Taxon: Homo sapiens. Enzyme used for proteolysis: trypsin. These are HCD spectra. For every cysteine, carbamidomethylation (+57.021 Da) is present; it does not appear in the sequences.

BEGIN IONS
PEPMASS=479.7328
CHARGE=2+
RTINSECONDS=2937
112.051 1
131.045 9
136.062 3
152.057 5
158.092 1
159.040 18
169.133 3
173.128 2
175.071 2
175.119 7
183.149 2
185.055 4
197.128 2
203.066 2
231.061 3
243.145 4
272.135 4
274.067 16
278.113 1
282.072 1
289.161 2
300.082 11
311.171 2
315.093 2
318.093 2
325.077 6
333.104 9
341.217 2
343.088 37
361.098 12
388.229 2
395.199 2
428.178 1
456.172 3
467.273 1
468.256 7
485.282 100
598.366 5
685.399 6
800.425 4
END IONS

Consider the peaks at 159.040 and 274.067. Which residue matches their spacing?
Observed difference: 115.027. Matching residue: aspartate (D). Residue mass: 115.027.

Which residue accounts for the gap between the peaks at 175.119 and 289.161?
The spacing comes out at 114.042. That corresponds to asparagine (N), residue mass 114.043.

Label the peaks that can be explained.
175.119 -> y1 +R, 289.161 -> y2 +N, 388.229 -> y3 +V, 485.282 -> y4 +P, 243.145 -> y4^2+, 598.366 -> y5 +I, 685.399 -> y6 +S, 800.425 -> y7 +D, 159.040 -> b1 +(carb)-D, 274.067 -> b2 +D, 361.098 -> b3 +S, 158.092 -> y1-NH3, 272.135 -> y2-NH3, 467.273 -> y4-H2O, 468.256 -> y4-NH3, 343.088 -> b3-H2O, 456.172 -> b4-H2O, 131.045 -> a1, 333.104 -> a3, 169.133 -> internal-PV-CO, 175.071 -> internal-DS-CO, 185.055 -> internal-DS-H2O, 197.128 -> internal-PV, 203.066 -> internal-DS, 311.171 -> internal-PVN

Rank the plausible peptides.
(carb)-DDSIPVNR, probability 99%

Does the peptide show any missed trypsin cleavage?
No, none.

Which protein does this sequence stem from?
Electron transfer flavoprotein-ubiquinone oxidoreductase, mitochondrial (ETFDH, Q16134), residues 541 to 548.

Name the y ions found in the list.
y1, y2, y3, y4, y5, y6 and y7.

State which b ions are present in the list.
b1, b2 and b3.